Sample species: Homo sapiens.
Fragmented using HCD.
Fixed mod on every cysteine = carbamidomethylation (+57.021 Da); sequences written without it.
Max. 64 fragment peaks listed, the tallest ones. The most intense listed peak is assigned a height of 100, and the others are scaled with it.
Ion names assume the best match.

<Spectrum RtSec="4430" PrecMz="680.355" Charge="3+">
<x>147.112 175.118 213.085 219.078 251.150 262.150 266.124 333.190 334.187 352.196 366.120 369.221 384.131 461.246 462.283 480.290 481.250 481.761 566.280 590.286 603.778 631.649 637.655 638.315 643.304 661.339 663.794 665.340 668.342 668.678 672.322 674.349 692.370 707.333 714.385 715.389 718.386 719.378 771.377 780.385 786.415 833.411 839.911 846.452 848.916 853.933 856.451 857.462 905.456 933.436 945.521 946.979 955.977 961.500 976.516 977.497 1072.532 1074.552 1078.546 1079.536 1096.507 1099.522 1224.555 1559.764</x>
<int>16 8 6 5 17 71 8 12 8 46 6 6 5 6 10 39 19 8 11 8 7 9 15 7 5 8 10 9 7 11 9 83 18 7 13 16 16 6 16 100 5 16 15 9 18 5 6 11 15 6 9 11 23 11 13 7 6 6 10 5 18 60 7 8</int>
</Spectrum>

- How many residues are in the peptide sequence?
  17 residues.

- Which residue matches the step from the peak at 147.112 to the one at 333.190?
  Subtraction gives 186.078, which matches the residue mass of tryptophan (W) (186.079).

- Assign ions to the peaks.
  147.11 (y1), 333.19 (y2), 461.25 (y3), 590.29 (y4), 718.39 (y5), 833.41 (y6), 961.50 (y7), 481.25 (y7^2+), 674.35 (y11^2+), 1559.76 (y13), 780.39 (y13^2+), 848.92 (y14^2+), 566.28 (y14^3+), 905.46 (y15^2+), 955.98 (y16^2+), 637.66 (y16^3+), 480.29 (b4), 692.37 (b6), 1078.55 (b10), 661.34 (b12^2+), 853.93 (b15^2+), 946.98 (b16^2+), 665.34 (y11-H2O^2+), 771.38 (y13-H2O^2+), 839.91 (y14-H2O^2+), 462.28 (b4-H2O), 945.52 (b9-H2O), 213.09 (PD internal), 251.15 (LH internal), 334.19 (TLH-H2O internal), 352.20 (TLH internal)

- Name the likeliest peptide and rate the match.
  1. KTLHPDLGTDKDKEQWK (99%)